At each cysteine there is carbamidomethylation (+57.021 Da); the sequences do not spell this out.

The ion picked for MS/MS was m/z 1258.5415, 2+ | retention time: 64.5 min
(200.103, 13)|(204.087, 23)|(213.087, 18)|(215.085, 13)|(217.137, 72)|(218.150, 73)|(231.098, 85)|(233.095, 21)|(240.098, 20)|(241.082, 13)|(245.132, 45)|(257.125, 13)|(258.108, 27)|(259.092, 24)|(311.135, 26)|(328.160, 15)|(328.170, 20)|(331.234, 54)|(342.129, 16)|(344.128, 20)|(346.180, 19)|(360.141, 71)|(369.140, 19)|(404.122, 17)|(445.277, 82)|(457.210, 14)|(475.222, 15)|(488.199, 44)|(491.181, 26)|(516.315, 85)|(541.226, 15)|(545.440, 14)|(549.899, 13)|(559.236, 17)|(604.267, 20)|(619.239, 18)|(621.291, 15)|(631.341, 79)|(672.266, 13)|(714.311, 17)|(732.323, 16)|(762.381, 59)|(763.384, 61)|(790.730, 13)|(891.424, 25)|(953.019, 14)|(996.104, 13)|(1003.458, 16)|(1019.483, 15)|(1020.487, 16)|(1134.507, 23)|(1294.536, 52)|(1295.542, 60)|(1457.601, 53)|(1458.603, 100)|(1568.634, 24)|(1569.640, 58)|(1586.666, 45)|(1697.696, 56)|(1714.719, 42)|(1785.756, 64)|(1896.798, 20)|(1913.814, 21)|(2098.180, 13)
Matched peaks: 218.15: y2 +AK | 331.23: y3 +L | 445.28: y4 +N | 516.32: y5 +A | 631.34: y6 +D | 762.38: y7 +M | 891.42: y8 +E | 1019.48: y9 +Q | 1134.51: y10 +D | 1294.54: y11 +C | 1457.60: y12 +Y | 245.13: b2 +IM | 346.18: b3 +T | 475.22: b4 +E | 604.27: b5 +E | 732.32: b6 +Q | 1568.63: y13-NH3 | 328.17: b3-H2O | 457.21: b4-H2O | 714.31: b6-H2O | 217.14: a2 | 200.10: int(QA) | 213.09: int(TE-H2O) | 215.09: int(MT-H2O) | 231.10: int(TE) | 233.10: int(MT) | 240.10: int(EQ-H2O) | 241.08: int(EE-H2O) | 257.13: int(QQ) | 258.11: int(EQ) | 259.09: int(EE) | 328.16: int(QAQ) | 342.13: int(TEE-H2O) | 360.14: int(TEE) | 404.12: int(CDQ) | 488.20: int(TEEQ) | 491.18: int(MTEE) | 1020.49: y9 isotope | 1295.54: y11 isotope
Proposed sequence: IMTEEQAQQYCDQEMDANLAK
Confidence: 0.99
Other candidates: none close
PTMs: only the fixed ones; Chemical formula: C102H162N28O40S3; Monoisotopic mass: 2515.0665 Da; Mass error: +0.8 ppm; Bond coverage: 16 of 20; Observed mass: 2515.068 Da; Order taken from the database: I1-M2, A7-Q9, A20-K21

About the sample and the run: Cleavage enzyme: trypsin. These spectra were measured on Q Exactive.